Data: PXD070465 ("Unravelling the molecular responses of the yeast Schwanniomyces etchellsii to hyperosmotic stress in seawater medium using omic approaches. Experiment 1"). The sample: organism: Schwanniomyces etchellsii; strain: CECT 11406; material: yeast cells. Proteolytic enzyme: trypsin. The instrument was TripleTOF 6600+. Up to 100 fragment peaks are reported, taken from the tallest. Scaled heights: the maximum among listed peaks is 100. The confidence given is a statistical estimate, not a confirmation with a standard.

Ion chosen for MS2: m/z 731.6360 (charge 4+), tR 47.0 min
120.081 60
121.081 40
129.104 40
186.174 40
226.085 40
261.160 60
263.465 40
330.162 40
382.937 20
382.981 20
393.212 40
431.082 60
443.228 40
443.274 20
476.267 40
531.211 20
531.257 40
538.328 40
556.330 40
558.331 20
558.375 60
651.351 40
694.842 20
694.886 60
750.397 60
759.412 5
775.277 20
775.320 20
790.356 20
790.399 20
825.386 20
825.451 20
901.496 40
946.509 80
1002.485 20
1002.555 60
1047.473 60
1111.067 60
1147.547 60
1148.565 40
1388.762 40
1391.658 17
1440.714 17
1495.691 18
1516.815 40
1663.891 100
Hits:
1. IVETIFSNQDLFQSWLTDLDKVVGR (prob. 0.99)
Elemental formula: C133H207N33O41 | Error: +0.7 ppm | Explained intensity: 52% | Backbone bonds with an ion: 12 of 24 | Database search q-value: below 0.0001 | Stretches of unproven order: I1-I5, S7-Q9, D18-D20, K21-R25
Explained peaks: y5 558.375, y8 901.496, y9 1002.555, y10 2+ 558.331, y11 2+ 651.351, y12 1388.762, y12 2+ 694.886, y13 1516.815, y14 1663.891, y16 2+ 946.509, y19 2+ 1111.067, b5 556.330, b10 1147.547, y13-NH3 2+ 750.397, b5-H2O 538.328, internal-IF 261.160, F immonium 120.081